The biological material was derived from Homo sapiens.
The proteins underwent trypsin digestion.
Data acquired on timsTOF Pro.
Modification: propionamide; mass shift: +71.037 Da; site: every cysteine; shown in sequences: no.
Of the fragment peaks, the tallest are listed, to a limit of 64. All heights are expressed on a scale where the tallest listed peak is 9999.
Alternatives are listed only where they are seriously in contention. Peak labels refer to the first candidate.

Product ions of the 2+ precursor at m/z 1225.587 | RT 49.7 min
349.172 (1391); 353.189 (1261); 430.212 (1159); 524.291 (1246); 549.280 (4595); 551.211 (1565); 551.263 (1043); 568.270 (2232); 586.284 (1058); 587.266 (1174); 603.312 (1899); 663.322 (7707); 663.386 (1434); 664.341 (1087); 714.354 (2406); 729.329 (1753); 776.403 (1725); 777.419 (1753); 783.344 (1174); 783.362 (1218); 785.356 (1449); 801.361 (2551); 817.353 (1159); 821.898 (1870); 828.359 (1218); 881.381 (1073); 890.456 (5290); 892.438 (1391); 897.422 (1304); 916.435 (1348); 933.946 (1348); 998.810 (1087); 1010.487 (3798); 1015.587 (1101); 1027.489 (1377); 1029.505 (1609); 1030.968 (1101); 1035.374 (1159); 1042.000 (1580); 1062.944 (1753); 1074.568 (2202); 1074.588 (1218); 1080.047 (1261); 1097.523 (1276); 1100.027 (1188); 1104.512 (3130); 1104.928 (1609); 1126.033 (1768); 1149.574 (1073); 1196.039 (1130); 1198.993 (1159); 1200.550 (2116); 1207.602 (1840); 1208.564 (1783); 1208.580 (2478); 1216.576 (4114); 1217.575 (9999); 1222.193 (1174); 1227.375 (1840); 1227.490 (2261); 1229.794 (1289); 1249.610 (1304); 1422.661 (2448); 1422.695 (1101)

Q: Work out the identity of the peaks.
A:
349.172	y2+ +CR
549.280	y4+ +SL
663.322	y5+ +N
776.403	y6+ +L
890.456	y7+ +N
1422.661	y12+
1104.512	y19++
586.284	b5+
714.354	b6+ +Q
801.361	b7+ +S
568.270	b5-H2O+
783.362	b7-H2O+
897.422	b8-H2O+
1010.487	b9-H2O+
1097.523	b10-H2O+
1216.576	parent-H2O++

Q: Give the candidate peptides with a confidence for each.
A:
1. ELQSQQSNISSTQENLNSLCR (secure, 99%)

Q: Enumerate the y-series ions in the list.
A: y2, y4, y5, y6, y7, y12 and y19.

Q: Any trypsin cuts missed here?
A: No, none.